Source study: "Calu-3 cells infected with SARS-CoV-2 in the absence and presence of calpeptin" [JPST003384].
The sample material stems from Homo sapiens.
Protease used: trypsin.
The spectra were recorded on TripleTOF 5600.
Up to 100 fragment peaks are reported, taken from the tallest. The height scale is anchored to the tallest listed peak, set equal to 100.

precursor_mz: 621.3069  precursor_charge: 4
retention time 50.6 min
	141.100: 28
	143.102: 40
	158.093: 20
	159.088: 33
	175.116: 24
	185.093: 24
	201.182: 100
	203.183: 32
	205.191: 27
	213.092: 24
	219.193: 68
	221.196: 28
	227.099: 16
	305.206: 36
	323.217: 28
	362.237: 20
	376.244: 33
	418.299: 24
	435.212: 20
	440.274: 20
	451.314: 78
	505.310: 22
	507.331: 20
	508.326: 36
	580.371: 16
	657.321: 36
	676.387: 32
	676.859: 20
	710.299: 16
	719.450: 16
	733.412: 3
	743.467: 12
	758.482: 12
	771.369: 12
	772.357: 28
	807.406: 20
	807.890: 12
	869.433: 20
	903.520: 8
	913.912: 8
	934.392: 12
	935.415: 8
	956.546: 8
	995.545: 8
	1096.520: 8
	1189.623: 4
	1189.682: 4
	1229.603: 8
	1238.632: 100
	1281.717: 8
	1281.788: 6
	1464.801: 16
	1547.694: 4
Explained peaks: 362.237 (b(1)), 435.212 (y(5)^2+), 451.314 (y(1)), 772.357 (y(4)), 807.406 (b(11)^2+), 869.433 (y(5)), 1238.632 (b(8)), 1464.801 (b(10))
Best hit: [+304.2054]-GFLTERDDILC[+45.9877]PDC[+45.9877]GK[+304.2054] 90%
Modifications: an iTRAQ 8-plex tag on the N-terminus, methylthio (MMTS) blocking on C11, methylthio (MMTS) blocking on C14 and an iTRAQ 8-plex tag on K16
Formula: C91[13C]14H172N26[15N]2O32S4
Precursor mass error: -0.0 ppm
Share of listed intensity explained: 24%
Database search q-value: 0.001
Protein's organism: Homo sapiens